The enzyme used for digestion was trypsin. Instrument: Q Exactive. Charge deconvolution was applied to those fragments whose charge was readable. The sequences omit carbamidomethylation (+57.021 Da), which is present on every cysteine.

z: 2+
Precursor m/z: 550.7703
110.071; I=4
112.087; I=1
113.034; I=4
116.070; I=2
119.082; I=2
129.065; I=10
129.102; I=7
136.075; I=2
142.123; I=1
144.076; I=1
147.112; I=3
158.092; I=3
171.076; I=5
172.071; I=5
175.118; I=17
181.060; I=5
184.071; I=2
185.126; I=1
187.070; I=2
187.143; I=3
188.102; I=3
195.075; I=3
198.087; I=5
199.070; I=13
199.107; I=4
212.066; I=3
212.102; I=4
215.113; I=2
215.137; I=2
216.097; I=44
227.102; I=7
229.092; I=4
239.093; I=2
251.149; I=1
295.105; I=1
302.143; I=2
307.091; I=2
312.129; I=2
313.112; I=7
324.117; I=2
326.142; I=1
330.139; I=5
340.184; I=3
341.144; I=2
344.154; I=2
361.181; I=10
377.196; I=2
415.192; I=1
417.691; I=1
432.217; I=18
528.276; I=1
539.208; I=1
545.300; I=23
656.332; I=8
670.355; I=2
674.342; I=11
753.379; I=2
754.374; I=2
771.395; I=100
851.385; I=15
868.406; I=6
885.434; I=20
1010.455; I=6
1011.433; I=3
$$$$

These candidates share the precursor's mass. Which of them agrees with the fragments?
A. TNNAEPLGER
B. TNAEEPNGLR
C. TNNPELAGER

C, namely TNNPELAGER. How many b and y ions match? 6 for A, 3 for B and 9 for C.

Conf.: 0.99
Marked peaks: immonium R-NH3 (112.087); int. AG (129.065); y1-NH3 (158.092); y1 (175.118); int. LA (185.126); int. GE (187.070); a2 (188.102); b2-H2O (198.087); b2-NH3 (199.070); int. PE-CO (199.107); int. NP (212.102); b2 (216.097); int. PE (227.102); int. NN (229.092); a3 (302.143); b3-H2O (312.129); b3-NH3 (313.112); int. NNP (326.142); b3 (330.139); int. PEL (340.184); int. NPE (341.144); y3-NH3 (344.154); y3 (361.181); y7-H2O^2 (377.196); y4-NH3 (415.192); y4 (432.217); y5-NH3 (528.276); b5-NH3 (539.208); y5 (545.300); y6-H2O (656.332); y6 (674.342); y7-H2O (753.379); y7-NH3 (754.374); y7 (771.395); y8-NH3 (868.406); y8 (885.434)